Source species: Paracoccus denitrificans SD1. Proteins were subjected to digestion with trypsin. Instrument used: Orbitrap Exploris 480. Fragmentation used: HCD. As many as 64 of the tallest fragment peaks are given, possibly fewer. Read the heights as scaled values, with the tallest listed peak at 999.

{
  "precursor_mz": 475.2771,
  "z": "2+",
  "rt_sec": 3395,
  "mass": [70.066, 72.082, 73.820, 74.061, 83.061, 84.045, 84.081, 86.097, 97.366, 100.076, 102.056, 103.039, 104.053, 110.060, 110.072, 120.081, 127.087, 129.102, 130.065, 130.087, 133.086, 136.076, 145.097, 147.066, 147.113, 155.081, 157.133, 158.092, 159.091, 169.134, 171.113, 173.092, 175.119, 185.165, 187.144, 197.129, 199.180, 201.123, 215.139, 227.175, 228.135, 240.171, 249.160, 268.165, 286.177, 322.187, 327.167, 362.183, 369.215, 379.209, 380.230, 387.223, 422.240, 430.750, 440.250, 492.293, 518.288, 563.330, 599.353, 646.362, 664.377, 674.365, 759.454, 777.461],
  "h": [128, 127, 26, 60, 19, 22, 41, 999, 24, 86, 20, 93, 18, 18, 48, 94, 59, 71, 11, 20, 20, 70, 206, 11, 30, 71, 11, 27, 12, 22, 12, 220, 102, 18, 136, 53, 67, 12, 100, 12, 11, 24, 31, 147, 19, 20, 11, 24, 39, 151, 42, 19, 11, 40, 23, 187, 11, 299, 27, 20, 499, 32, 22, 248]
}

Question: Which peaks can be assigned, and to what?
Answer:
mz,ion
175.119,y1 +R
322.187,y2 +F
379.209,y3 +G
492.293,y4 +L
563.330,y5 +A
664.377,y6 +T
777.461,y7 +L
173.092,b2 +AT
286.177,b3 +L
387.223,b4 +T
158.092,y1-NH3
362.183,y3-NH3
646.362,y6-H2O
759.454,y7-H2O
380.230,y7-H2O²⁺
430.750,y8-H2O²⁺
155.081,b2-H2O
268.165,b3-H2O
369.215,b4-H2O
440.250,b5-H2O
145.097,a2
171.113,int. LG
187.144,int. TL-CO
197.129,int. TL-H2O
215.139,int. TL
74.061,immonium T
86.097,immonium L/I
120.081,immonium F

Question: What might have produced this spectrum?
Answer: ATLTALGFR (99%)

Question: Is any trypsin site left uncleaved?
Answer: None were missed.

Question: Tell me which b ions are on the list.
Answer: b2, b3 and b4.

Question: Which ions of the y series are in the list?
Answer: y1, y2, y3, y4, y5, y6 and y7.